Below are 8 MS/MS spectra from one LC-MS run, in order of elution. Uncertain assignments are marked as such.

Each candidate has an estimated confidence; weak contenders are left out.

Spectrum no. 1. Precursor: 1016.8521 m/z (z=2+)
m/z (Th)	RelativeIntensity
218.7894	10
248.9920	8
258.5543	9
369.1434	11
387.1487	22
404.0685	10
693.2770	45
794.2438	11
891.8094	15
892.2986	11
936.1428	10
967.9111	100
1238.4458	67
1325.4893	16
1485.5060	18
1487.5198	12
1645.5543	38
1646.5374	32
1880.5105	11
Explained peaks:
y9	1238.4458
y5	693.2770
y12	1645.5543
y11	1485.5060
y10	1325.4893
y13(2+)	891.8094
Peptide: M(ox)THC(cam)C(cam)SPC(cam)C(cam)QPTC(cam)C(cam)R via the M+2 peak - highly likely
Share of listed intensity explained: 44%
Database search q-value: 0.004

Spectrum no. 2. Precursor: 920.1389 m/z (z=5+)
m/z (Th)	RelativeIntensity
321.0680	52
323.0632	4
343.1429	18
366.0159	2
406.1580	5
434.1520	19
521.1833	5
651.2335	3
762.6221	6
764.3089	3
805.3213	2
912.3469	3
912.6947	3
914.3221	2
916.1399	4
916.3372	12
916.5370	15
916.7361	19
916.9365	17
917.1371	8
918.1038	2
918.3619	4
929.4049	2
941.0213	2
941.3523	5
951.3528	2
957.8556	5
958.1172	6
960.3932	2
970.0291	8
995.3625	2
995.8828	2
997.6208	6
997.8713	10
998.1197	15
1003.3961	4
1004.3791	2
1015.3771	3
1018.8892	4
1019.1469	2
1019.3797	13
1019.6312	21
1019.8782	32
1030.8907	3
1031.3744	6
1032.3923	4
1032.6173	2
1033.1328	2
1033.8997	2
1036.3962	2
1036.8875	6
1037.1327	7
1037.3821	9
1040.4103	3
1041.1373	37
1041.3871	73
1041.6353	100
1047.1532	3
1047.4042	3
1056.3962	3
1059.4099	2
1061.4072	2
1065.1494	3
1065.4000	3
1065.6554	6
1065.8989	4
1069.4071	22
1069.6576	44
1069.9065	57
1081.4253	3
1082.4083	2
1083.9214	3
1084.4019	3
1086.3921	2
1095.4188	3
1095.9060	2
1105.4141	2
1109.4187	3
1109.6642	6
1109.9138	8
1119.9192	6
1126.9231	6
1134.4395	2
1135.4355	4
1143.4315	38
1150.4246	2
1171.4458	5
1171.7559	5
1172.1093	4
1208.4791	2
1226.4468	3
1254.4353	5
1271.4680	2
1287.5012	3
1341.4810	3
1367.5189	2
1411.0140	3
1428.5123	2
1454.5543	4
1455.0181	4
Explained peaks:
b2	321.0680
y17(2+)	1143.4315
b3	434.1520
p-NH3(5+) iso2	916.7361
p-NH3(5+) iso3	916.9365
p-NH3(5+) iso1	916.5370
p-NH3(5+)	916.3372
y22(3+)	970.0291
y17(3+)	762.6221
a3	406.1580
y21(3+) iso1	941.3523
b4	521.1833
y22(2+)	1454.5543
p-H2O(5+)	916.1399
y24(3+)	1056.3962
y19(2+)	1287.5012
y21(2+)	1411.0140
y20(2+)	1367.5189
y17-H2O(2+)	1134.4395
y21(3+)	941.0213
y7-NH3	929.4049
y16-NH3(2+)	1086.3921
y18(3+)	805.3213
Peptide: C(cam)C(cam)ISSC(cam)C(cam)RPSC(cam)C(cam)VSSC(cam)C(cam)KPQC(cam)C(cam)QSMC(cam)C(cam)QPTC(cam)C(cam)RPR via the M+2 peak - highly likely
Share of listed intensity explained: 26%
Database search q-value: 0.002

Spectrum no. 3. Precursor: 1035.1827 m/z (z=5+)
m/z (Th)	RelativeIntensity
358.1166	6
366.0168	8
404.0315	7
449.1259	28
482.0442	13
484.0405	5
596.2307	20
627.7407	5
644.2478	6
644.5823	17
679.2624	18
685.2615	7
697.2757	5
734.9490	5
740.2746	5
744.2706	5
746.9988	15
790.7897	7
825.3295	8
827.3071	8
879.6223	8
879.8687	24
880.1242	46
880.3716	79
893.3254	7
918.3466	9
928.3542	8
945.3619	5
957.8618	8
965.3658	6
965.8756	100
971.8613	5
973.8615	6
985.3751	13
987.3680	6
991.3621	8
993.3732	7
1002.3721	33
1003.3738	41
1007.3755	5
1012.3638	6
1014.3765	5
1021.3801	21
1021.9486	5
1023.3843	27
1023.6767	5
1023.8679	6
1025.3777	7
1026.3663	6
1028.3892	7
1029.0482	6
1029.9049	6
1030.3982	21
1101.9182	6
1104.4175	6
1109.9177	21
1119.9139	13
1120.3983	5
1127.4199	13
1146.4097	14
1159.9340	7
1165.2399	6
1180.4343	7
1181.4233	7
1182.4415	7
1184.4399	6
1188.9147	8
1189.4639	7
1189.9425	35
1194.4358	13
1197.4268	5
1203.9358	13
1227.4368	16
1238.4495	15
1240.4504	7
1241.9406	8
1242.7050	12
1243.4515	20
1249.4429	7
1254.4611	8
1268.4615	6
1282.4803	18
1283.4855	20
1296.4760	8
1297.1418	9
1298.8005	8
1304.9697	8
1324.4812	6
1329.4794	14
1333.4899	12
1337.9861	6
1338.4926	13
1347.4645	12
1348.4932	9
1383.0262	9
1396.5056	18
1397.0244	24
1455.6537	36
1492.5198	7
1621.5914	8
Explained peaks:
y15(2+)	965.8756
y18(2+)	1189.9425
int C(cam)C(cam)Q	449.1259
b8	1023.3843
b22(2+)	1397.0244
y17(2+)	1109.9177
y16(2+) iso1	1030.3982
y16-NH3(2+)	1021.3801
y4	596.2307
b10 iso1	1283.4855
b10	1282.4803
b5	679.2624
y15(3+) iso1	644.5823
y10	1329.4794
y7	985.3751
b21-H2O(2+)	1338.4926
b21(2+)	1347.4645
y30(3+)	1297.1418
y6	825.3295
b15-H2O(2+)	957.8618
y18-NH3(2+)	1181.4233
b11(2+)	685.2615
b18(2+)	1159.9340
y21-H2O(2+)	1337.9861
y16(2+)	1029.9049
y15(3+)	644.2478
y17(3+)	740.2746
y5	697.2757
Peptide: TTC(cam)C(cam)RPSC(cam)C(cam)VSSC(cam)C(cam)RPQ(deam)C(cam)C(cam)QSVC(cam)C(cam)QPTC(cam)SRPSC(cam)C(cam)QTTC(cam)C(cam)R via the M+1 peak - highly likely
Share of listed intensity explained: 38%

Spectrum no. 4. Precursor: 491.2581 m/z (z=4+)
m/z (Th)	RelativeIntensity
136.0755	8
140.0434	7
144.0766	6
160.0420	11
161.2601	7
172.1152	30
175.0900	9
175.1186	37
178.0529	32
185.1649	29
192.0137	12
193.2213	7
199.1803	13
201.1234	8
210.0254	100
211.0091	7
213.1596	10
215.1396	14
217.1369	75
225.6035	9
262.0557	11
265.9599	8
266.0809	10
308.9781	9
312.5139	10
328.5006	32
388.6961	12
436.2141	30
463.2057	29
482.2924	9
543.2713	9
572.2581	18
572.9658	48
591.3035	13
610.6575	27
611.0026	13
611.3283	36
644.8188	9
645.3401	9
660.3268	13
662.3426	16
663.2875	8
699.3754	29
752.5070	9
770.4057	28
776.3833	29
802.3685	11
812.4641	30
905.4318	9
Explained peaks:
a2	217.1369
y14(3+)	572.9658
y1	175.1186
y3	463.2057
y6	776.3833
y15(3+)	610.6575
y5	662.3426
y11(2+)	660.3268
y4	591.3035
y6(2+)	388.6961
y7	905.4318
Peptide: MIQRLTAEIENAKC(cam)QR via the M+1 peak - almost certain
Share of listed intensity explained: 32%
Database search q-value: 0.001

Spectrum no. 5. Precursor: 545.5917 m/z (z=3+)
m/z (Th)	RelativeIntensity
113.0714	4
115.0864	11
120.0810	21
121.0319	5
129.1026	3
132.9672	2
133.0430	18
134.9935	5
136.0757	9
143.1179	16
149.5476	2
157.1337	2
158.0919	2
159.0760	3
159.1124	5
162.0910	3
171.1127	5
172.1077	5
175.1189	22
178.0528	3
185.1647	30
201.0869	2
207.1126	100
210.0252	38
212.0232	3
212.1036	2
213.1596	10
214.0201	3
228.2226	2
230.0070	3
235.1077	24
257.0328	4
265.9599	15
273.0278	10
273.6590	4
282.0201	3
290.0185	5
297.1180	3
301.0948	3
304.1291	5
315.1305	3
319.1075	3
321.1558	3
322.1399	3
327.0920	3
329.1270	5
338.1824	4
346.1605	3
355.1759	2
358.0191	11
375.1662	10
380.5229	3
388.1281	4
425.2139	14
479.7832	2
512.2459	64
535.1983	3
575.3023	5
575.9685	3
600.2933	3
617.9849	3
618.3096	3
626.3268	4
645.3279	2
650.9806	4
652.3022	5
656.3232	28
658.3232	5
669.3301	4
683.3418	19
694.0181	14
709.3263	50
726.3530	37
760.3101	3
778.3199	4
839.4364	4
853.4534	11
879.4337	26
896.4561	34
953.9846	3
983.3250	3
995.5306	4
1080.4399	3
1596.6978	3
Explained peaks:
a2	207.1126
y4	512.2459
y6-NH3	709.3263
y6	726.3530
y8	896.4561
y8-NH3	879.4337
b2	235.1077
y1	175.1189
F immonium	120.0810
C(cam) immonium	133.0430
int GL-CO	143.1179
y3	425.2139
b4-H2O	375.1662
Y immonium	136.0757
y5-NH3	652.3022
b3-H2O	304.1291
int GL	171.1127
y9	995.5306
y7	839.4364
y5	669.3301
y2	338.1824
b8-H2O	778.3199
int SA	159.0760
b3	322.1399
int SAC(cam)	319.1075
b5-H2O	535.1983
y2-NH3	321.1558
int SAC(cam)-H2O	301.0948
y1-NH3	158.0919
Peptide: SFSAC(cam)SVGLGR(cit)SSYR - highly likely
Share of listed intensity explained: 59%
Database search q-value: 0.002

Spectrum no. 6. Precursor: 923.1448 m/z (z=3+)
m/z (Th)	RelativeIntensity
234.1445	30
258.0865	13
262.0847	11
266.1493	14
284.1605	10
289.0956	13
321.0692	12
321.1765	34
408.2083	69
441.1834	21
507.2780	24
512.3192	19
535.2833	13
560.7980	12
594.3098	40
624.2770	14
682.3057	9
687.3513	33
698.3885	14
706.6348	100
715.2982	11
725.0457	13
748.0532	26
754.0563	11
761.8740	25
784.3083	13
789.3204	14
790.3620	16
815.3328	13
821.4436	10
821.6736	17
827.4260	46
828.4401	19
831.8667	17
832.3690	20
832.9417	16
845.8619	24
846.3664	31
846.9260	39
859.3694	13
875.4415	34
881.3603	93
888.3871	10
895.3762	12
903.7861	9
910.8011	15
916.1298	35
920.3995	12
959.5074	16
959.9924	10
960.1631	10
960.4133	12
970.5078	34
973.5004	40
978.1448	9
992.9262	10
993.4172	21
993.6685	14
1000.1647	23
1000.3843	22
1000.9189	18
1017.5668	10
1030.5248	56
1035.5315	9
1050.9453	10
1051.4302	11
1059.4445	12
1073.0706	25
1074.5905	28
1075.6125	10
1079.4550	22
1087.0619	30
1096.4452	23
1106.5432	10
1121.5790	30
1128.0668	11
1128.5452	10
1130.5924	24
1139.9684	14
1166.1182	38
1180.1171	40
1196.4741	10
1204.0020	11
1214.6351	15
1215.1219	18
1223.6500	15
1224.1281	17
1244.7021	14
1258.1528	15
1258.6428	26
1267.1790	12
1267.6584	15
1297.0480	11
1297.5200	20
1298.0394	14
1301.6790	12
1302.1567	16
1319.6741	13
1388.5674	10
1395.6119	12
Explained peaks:
y4	408.2083
b18(2+)	1030.5248
b7	827.4260
b21(2+)	1180.1171
y6	594.3098
b17(2+)	973.5004
b14(2+)	846.9260
y3	321.1765
y18(2+)	970.5078
b15(2+)	875.4415
b19(2+)	1087.0619
b20-H2O(2+)	1121.5790
y2	234.1445
y11	1074.5905
b23-NH3(2+)	1258.6428
b12(2+)	761.8740
b20(2+)	1130.5924
y5	507.2780
b4	512.3192
b22-NH3(2+)	1215.1219
b24-NH3(2+)	1302.1567
b23-H2O(2+)	1258.1528
b22(2+)	1223.6500
b22-H2O(2+)	1214.6351
y13	1244.7021
b6	698.3885
b9(2+)	560.7980
b24-H2O(2+)	1301.6790
y21(2+)	1128.0668
y8	821.4436
y10	1017.5668
Peptide: RLLEGEEHRLC(cam)EGIGPVNISVSSSK via the M+1 peak - almost certain
Share of listed intensity explained: 40%
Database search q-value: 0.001

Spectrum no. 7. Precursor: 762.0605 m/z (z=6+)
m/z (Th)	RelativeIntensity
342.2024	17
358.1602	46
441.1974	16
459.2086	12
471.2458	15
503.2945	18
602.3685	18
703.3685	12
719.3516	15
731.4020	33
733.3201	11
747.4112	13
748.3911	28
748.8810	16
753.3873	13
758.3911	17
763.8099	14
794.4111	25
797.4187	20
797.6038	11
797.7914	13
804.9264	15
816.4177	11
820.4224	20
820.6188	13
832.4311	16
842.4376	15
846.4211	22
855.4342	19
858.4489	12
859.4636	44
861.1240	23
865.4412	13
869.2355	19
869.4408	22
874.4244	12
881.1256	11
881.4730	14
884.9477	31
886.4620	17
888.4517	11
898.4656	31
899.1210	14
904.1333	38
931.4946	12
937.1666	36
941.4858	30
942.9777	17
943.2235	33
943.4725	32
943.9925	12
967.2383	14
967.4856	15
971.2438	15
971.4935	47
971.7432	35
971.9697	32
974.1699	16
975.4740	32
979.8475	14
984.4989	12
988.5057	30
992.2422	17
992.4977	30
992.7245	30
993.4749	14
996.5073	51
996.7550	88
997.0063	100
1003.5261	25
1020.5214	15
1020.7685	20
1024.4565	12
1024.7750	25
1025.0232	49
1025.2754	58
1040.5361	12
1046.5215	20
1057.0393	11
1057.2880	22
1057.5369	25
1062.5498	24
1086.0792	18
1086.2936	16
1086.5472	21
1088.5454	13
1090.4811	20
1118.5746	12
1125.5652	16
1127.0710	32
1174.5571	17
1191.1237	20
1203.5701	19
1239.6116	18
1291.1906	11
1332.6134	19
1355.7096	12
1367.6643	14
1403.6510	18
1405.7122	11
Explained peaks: no assignments
Peptide: not identified

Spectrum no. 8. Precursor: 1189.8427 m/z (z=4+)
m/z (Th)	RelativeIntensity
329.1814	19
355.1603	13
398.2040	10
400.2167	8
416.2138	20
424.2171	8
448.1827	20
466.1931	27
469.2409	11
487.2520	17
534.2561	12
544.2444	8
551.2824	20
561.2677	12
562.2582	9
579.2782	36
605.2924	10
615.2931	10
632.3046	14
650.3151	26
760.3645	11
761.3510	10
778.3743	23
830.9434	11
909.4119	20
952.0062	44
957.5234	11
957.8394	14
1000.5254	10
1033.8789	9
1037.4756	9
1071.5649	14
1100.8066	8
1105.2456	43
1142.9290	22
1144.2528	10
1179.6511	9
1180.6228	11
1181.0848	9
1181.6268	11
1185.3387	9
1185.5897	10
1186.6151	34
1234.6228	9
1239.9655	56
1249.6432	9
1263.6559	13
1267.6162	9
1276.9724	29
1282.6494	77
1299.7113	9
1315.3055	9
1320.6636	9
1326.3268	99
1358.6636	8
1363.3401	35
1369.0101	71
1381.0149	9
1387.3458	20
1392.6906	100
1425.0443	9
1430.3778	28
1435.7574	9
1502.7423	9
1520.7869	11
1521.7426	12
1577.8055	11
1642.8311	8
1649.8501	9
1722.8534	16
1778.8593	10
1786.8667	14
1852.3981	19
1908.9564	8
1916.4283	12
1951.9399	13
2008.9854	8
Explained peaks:
y35(3+)	1392.6906
y33(3+)	1326.3268
y32(3+)	1282.6494
y34(3+)	1369.0101
y31(3+)	1239.9655
y15(2+)	952.0062
y28(3+)	1105.2456
b5	579.2782
y30(3+)	1186.6151
y36(3+)	1430.3778
b4	466.1931
b6	650.3151
b7	778.3743
y29(3+)	1142.9290
b8	909.4119
b4-H2O	448.1827
a5	551.2824
int SSQL	416.2138
int SQL	329.1814
y27(3+)	1071.5649
b6-H2O	632.3046
b5-H2O	561.2677
y13(2+)	830.9434
b7-H2O	760.3645
y24(3+)	957.5234
y25(3+)	1000.5254
b7-NH3	761.3510
b5-NH3	562.2582
y24(2+)	1435.7574
b9	1037.4756
int SQLA	400.2167
Peptide: YSSQLAQMQC(cam)MITNVEAQLAEIRADLERQNQEYQVLLDVR via the M+2 peak - highly likely
Share of listed intensity explained: 63%
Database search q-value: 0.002

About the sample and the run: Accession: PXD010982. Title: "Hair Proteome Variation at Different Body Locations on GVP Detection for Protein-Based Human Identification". Material from Homo sapiens was analysed. Conditions of this sample: material: hair. The digesting enzyme was trypsin. The instrument was Q Exactive, and the fragmentation method was HCD.